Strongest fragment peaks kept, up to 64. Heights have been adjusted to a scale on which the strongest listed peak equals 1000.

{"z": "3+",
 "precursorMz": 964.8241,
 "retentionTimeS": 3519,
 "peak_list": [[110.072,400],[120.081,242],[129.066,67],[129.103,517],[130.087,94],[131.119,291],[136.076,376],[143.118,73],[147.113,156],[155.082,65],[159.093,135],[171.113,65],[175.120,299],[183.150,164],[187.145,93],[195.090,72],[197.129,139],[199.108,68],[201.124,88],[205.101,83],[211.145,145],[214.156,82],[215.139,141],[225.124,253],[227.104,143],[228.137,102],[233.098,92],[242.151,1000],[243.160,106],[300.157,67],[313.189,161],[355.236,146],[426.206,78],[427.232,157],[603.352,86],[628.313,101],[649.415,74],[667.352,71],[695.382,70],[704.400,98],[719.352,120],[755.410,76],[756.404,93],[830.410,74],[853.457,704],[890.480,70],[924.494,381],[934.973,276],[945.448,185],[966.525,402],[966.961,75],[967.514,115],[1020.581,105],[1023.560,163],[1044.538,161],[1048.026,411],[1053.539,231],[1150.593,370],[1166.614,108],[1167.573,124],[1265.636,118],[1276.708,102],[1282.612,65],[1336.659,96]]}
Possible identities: {"LQIADGSIPEPLGGAHADPYWTSQQIK": "90%"}
Modifications: none | Theoretical neutral mass: 2891.4454 Da | Explained intensity: 55% | Bonds covered: 12 of 26 | Observed mass: 2891.450 Da
Labelled peaks: 110.07 imm(H); 129.07 int. GA; 129.10 y1-H2O; 130.09 y1-NH3; 136.08 imm(Y); 143.12 int. LG-CO; 147.11 y1; 159.09 imm(W); 171.11 int. LG; 183.15 int. IP-CO; 199.11 int. PE-CO; 201.12 int. SI; 211.15 int. IP; 214.16 a2; 225.12 b2-NH3; 227.10 int. PE; 228.14 int. LGG; 242.15 b2; 300.16 int. IAD; 313.19 int. QIA; 355.24 b3; 603.35 y5; 667.35 b7-H2O; 704.40 y6; 890.48 y7; 934.97 y17++; 1048.03 y19++; 1053.54 y8; 1150.59 y9; 1167.57 y22-H2O++; 1265.64 y10; 1336.66 y11

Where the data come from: The digestion used trypsin. Fragmentation used: HCD.